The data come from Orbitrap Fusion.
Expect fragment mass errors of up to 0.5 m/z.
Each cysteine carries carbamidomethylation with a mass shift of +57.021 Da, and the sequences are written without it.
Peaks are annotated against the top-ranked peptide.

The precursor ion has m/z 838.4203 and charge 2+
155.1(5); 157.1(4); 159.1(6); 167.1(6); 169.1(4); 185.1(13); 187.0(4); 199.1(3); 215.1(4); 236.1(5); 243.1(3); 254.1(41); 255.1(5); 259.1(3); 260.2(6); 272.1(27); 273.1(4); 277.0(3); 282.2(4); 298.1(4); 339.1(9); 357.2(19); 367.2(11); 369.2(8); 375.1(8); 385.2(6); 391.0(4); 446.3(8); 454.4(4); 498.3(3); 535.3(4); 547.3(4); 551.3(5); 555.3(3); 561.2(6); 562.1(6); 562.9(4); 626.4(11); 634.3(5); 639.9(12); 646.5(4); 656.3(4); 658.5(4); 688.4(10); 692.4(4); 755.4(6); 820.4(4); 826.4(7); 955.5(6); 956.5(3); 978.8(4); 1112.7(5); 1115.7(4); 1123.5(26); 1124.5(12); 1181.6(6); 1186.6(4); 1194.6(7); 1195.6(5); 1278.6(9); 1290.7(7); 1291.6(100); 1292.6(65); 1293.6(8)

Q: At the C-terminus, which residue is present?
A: Arginine, i.e. R.

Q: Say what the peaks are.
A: a2 (157.1); imm(W) (159.1); y1 or b2 (185.1); b3-H2O (254.1); b3 (272.1); y2 (282.2); a4 (357.2); b4-H2O (367.2); y3 (369.2); b4 (385.2); a5 (454.4); b6-H2O (535.3); y4 (555.3); y5 (626.4); y12^2+ (646.5); y6 (755.4); y7 (826.4); y8 (955.5); y8 M+1 (956.5); y10 (1123.5); y10 M+1 (1124.5); y11 (1194.6); y11 M+1 (1195.6); y12 (1291.6); y12 M+1 (1292.6)

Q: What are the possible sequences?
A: PSSIPAPAEAEAWSPR(+10.01)
Assignment confidence: 0.99

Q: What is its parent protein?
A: Interleukin-1 receptor-associated kinase 1 (IRAK1, P51617), residues 118 to 133.

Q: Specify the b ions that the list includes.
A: b3 and b4.

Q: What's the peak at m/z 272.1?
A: The annotation at m/z 272.1 is b3, which stands for the first 3 residues (PSS), charge 1+.